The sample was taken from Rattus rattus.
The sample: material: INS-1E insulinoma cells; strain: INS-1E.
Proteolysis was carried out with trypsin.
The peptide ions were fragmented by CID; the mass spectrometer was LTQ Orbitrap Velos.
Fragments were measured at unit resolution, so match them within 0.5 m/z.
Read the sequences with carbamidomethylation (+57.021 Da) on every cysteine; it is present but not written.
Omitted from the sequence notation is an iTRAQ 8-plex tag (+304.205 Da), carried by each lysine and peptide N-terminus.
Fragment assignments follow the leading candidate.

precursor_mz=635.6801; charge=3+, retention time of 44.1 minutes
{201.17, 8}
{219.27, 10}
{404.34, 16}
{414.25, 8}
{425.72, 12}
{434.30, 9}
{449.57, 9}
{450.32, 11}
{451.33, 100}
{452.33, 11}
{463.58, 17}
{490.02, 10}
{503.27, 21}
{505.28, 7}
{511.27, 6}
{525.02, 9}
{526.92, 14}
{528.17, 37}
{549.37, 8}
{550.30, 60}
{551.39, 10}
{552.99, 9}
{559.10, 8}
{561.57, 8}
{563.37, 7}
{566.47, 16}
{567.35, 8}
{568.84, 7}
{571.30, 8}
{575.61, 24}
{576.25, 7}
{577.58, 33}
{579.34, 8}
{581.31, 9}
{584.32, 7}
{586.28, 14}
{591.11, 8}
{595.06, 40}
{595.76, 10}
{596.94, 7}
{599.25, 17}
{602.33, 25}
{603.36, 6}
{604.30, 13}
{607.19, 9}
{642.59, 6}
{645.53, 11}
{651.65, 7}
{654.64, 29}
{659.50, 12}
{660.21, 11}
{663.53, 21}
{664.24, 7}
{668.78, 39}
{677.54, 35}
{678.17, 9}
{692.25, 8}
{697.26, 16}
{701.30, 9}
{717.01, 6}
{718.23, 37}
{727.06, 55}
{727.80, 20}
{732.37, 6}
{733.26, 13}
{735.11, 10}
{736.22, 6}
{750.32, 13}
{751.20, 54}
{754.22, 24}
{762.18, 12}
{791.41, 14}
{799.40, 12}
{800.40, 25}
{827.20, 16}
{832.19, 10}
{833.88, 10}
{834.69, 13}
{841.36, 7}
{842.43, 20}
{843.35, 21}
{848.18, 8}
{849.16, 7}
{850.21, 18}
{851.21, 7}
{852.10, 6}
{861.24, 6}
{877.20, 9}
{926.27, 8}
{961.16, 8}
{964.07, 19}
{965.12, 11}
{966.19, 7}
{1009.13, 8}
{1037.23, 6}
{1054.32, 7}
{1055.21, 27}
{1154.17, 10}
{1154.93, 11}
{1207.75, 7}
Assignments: y1 +K 451.33 | y2 +Q 579.34 | y4 +DG 751.20 | y5 +V 850.21 | y5^2 425.72 | y6^2 +E 490.02 | y8^2 +EV 604.30 | y9^2 +M(ox) 677.54 | y10^2 +V 727.06 | b4 827.20 | b5 +V 926.27 | b5^2 463.58 | b6 +E 1055.21 | b6^2 528.17 | b7^2 +V 577.58 | b9^2 +DG 663.53 | y4-H2O 733.26 | y9-H2O^2 668.78 | b6-H2O 1037.23 | y1 iso1 452.33 | y5 iso1 851.21
Possible peptides: {"FVM(ox)EVEVDGQK": "confident, 99%"}
PTMs: oxidation on M3
Explained intensity: 36%
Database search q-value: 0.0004